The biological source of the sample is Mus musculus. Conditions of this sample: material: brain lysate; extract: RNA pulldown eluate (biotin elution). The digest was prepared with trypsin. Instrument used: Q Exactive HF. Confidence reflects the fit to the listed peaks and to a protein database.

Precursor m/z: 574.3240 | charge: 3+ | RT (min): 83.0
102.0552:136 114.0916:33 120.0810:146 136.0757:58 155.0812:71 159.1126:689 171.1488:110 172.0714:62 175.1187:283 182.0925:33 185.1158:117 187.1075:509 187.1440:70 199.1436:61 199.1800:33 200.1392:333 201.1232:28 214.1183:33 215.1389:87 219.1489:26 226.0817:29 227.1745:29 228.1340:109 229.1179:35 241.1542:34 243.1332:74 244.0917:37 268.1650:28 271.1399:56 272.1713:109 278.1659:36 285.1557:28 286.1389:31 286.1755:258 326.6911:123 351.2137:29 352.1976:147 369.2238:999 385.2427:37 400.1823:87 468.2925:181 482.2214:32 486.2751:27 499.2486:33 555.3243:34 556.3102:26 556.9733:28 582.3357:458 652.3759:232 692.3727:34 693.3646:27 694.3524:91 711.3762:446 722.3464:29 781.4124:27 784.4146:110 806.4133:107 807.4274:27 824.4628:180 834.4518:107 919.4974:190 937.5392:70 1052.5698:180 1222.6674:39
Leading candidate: SVVVNGIDLLENVPPR
Probability correct: 99%
Modifications: none | Elemental formula: C76H129N21O24 | Monoisotopic mass: 1719.9519 Da | Error: -1.0 ppm | Matched intensity: 75% | Backbone bonds with an ion: 14 of 15 | From protein: Coronin-2B (Coro2b, Q8BH44) | Location: 418-433 | Taxon: Mus musculus | Stretches of unproven order: S1-V2
Fragment annotation: 175.1187 -> y1; 272.1713 -> y2; 369.2238 -> y3; 185.1158 -> y3++; 468.2925 -> y4; 582.3357 -> y5; 711.3762 -> y6; 824.4628 -> y7; 937.5392 -> y8; 1052.5698 -> y9; 1222.6674 -> y11; 187.1075 -> b2; 286.1755 -> b3; 385.2427 -> b4; 556.3102 -> b6; 784.4146 -> b8; 351.2137 -> y3-H2O; 352.1976 -> y3-NH3; 693.3646 -> y6-H2O; 694.3524 -> y6-NH3; 807.4274 -> y7-NH3; 268.1650 -> b3-H2O; 159.1126 -> a2; 171.1488 -> internal-VV-CO; 172.0714 -> internal-NG; 199.1436 -> internal-VV; 199.1800 -> internal-LL-CO; 201.1232 -> internal-ID-CO; 214.1183 -> internal-VN; 215.1389 -> internal-LE-CO; 226.0817 -> internal-EN-H2O; 227.1745 -> internal-LL; 229.1179 -> internal-ID; 243.1332 -> internal-LE; 244.0917 -> internal-EN; 271.1399 -> internal-VNG; 285.1557 -> internal-NGI; 286.1389 -> internal-GID; 400.1823 -> internal-NGID; 102.0552 -> E immonium